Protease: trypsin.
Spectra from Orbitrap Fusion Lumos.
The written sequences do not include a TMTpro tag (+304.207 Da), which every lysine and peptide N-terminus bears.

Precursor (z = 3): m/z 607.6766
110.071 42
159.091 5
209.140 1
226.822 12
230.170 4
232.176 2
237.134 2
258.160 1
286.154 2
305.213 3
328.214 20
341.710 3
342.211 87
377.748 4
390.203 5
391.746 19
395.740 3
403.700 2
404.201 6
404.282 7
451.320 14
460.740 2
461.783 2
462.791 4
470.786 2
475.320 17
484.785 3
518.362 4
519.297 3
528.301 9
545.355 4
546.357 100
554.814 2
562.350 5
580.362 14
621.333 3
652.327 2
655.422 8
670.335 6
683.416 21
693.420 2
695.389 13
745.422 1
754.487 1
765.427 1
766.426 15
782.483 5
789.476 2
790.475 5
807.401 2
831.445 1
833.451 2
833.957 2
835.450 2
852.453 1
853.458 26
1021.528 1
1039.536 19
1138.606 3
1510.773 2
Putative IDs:
  VAAHVWSADEK - 99%
PTMs: only the fixed ones; Elemental formula: C70[13C]14H131N17[15N]4O23; Precursor mass error: +0.1 ppm; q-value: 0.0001; Measured neutral mass: 1820.008 Da; Order not fixed by the main ion series: none
Fragment matches:
110.071 42 imm. H
159.091 5 imm. W
209.140 1 int(HV-CO)
226.822 12 none
230.170 4 none
232.176 2 none
237.134 2 int(HV)
258.160 1 int(VW-CO)
286.154 2 int(VW)
305.213 3 intact tag
328.214 20 none
341.710 3 none
342.211 87 b4 2+
377.748 4 none
390.203 5 none
391.746 19 b5 2+
395.740 3 none
403.700 2 none
404.201 6 none
404.282 7 b1
451.320 14 y1
460.740 2 none
461.783 2 none
462.791 4 none
470.786 2 none
475.320 17 b2
484.785 3 b6 2+
518.362 4 a3
519.297 3 b7-H2O 2+
528.301 9 b7 2+
545.355 4 none
546.357 100 b3
554.814 2 b8-H2O 2+
562.350 5 y2-H2O
580.362 14 y2
621.333 3 b9 2+
652.327 2 none
655.422 8 a4
670.335 6 none
683.416 21 b4
693.420 2 none
695.389 13 y3
745.422 1 none
754.487 1 a5
765.427 1 none
766.426 15 y4
782.483 5 b5
789.476 2 none
790.475 5 none
807.401 2 none
831.445 1 none
833.451 2 none
833.957 2 none
835.450 2 y5-H2O
852.453 1 none
853.458 26 y5
1021.528 1 y6-H2O
1039.536 19 y6
1138.606 3 y7
1510.773 2 none
Further peaks fit a co-eluting peptide: YDSHLLPGGQK, charge 3, m/z 608.35; its peaks: b3 670.335, y4 693.420, y5 790.475, b4 807.401